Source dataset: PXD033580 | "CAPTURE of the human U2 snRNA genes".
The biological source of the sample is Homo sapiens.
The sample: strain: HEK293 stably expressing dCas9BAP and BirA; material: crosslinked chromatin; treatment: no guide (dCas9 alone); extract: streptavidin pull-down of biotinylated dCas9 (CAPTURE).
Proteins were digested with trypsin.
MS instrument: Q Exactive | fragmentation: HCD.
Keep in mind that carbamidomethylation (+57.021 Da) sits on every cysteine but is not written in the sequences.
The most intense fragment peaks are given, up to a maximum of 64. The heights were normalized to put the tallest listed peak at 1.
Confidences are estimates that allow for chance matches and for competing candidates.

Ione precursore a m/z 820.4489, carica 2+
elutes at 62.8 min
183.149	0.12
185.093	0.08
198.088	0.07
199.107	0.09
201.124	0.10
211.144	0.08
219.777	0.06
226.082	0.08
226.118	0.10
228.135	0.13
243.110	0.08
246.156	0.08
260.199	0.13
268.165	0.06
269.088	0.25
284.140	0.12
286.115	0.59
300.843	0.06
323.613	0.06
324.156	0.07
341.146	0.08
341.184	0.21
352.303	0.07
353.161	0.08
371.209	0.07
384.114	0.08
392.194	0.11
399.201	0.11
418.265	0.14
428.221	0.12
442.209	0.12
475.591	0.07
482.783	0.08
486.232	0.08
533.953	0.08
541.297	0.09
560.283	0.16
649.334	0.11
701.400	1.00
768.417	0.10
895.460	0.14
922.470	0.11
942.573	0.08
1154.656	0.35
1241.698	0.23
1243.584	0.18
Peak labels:
y6 701.40
b2 286.12
y10 1154.66
b2-17 269.09
y11 1241.70
int. PDK 341.18
y4 418.27
y2 260.20
int. NI 228.14
int. PW 284.14
int. IP-28 183.15
int. PWSA 442.21
b3 399.20
b8-17 922.47
int. IS 201.12
int. SP 185.09
y8 942.57
b4 486.23
int. IP 211.14
a3 371.21
Top candidate: (carb)-QNISPDKIPWSALK
ID confidence: 90%
Chemical formula: C74H118N20O22
Theoretical neutral mass: 1638.8730 Da
Backbone bonds with an ion: 7 of 13
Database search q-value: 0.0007
Taxon: Homo sapiens
Precursor neutral mass: 1638.883 Da
Order taken from the database: Q1-N2, P5-D6, K7-I8, P9-W10, S11-A12, L13-K14